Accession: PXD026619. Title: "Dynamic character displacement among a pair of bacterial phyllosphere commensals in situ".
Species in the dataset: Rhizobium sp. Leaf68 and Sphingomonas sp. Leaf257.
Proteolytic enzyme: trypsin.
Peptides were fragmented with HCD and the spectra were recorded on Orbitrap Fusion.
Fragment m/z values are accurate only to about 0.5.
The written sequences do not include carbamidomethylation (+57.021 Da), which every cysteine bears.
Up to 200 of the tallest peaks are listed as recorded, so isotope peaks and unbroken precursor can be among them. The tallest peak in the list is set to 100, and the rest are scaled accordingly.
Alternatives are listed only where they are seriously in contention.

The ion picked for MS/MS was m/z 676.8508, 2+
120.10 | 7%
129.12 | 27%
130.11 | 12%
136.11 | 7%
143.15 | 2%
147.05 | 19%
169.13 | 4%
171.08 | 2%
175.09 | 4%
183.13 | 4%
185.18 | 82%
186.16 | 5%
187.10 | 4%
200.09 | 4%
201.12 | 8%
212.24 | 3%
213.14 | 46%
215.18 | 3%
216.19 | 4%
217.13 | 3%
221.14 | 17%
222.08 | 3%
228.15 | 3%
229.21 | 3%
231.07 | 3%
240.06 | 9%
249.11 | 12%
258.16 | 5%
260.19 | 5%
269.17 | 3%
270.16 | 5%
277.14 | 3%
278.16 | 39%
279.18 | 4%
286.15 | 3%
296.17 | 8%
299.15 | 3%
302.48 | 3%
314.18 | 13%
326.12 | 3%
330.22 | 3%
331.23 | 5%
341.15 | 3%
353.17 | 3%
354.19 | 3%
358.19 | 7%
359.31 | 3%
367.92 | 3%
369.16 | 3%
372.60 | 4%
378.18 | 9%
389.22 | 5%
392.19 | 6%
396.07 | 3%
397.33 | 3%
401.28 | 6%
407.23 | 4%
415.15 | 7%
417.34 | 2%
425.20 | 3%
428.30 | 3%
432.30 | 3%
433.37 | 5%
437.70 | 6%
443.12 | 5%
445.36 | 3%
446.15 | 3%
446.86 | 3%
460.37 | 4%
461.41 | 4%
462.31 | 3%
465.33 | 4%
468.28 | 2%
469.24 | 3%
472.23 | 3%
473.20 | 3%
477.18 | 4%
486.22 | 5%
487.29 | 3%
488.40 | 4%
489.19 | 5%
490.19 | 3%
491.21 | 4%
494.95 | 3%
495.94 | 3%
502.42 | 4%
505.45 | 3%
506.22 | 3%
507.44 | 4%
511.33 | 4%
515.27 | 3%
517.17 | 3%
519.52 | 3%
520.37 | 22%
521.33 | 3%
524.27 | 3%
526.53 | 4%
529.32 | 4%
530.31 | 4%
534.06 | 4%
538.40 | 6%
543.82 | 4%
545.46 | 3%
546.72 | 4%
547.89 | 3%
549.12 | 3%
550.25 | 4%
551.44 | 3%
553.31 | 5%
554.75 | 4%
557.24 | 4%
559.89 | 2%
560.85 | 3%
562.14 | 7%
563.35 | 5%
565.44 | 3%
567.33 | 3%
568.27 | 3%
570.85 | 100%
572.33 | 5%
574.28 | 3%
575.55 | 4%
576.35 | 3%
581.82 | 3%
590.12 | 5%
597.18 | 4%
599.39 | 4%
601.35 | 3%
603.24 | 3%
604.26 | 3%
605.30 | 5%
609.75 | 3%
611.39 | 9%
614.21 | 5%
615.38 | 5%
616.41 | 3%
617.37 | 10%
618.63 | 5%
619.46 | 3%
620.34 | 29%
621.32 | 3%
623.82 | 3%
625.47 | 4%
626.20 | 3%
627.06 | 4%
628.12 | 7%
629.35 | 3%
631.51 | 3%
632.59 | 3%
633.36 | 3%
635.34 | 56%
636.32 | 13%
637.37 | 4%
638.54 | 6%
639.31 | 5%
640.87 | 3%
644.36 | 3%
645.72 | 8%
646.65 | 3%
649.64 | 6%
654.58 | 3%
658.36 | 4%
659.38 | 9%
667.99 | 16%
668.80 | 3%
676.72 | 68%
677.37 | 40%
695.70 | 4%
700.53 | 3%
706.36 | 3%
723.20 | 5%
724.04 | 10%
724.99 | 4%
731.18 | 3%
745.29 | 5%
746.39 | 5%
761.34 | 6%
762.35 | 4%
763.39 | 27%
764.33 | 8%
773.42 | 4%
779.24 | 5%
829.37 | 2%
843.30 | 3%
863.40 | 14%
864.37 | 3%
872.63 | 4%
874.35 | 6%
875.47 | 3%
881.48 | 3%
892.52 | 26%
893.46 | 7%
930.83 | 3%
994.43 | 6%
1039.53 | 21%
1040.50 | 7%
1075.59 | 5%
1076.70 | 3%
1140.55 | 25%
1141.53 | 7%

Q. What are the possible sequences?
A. IVTFEKPMEMK
ID confidence: confident
Alternatives: none in contention

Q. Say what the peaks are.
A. 147.05 is y1+, 278.16 is y2+, 407.23 is y3+, 635.34 is y5+, 763.39 is y6+, 892.52 is y7+, 1039.53 is y8+, 520.37 is y8++, 1140.55 is y9+, 570.85 is y9++, 620.34 is y10++, 213.14 is b2+, 314.18 is b3+, 1075.59 is b9+, 129.12 is y1-H2O+, 617.37 is y5-H2O+, 611.39 is y10-H2O++, 296.17 is b3-H2O+, 572.33 is b5-H2O+, 185.18 is a2+, 667.99 is prec-H2O++, 120.10 is immonium F, 636.32 is y5+ isotope, 764.33 is y6+ isotope, 893.46 is y7+ isotope, 1040.50 is y8+ isotope, 1076.70 is b9+ isotope, 1141.53 is y9+ isotope

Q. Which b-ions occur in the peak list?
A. b2, b3 and b9.

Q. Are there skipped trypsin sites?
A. Count: 0.